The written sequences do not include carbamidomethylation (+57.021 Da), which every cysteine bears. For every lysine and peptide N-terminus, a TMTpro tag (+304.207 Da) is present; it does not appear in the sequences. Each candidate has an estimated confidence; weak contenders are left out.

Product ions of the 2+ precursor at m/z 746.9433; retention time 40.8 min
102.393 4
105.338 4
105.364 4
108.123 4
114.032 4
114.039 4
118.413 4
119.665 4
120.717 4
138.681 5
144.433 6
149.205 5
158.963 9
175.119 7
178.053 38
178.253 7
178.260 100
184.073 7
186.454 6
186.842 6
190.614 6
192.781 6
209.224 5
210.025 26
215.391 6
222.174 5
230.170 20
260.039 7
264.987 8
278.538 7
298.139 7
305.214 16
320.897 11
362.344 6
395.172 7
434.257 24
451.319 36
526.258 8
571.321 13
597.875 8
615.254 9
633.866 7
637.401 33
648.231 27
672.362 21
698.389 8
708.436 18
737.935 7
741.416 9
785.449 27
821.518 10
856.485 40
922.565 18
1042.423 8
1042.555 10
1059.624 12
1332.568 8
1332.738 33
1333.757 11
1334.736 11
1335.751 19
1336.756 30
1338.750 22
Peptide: EHTLAWK 99%
PTMs: only the fixed ones; Molecular formula: C57[13C]14H111N13[15N]4O17; Theoretical neutral mass: 1491.8695 Da; Precursor error: +1.7 ppm; Protein: Trifunctional purine biosynthetic protein adenosine-3 (Gart, Q64737); Species: Mus musculus; Stretches of unproven order: none
Peaks accounted for: whole tag = 305.214, b1 = 434.257, y1 = 451.319, b2 = 571.321, y2 = 637.401, b3 = 672.362, y3 = 708.436, precursor-H2O(2+) = 737.935, b4 = 785.449, y4 = 821.518, b5 = 856.485, y5 = 922.565, b6 = 1042.555, y6 = 1059.624

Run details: Material from Mus musculus was analysed. Experimental condition: material: heart. Proteolysis was carried out with trypsin. Run on Orbitrap Fusion Lumos, fragmented with HCD.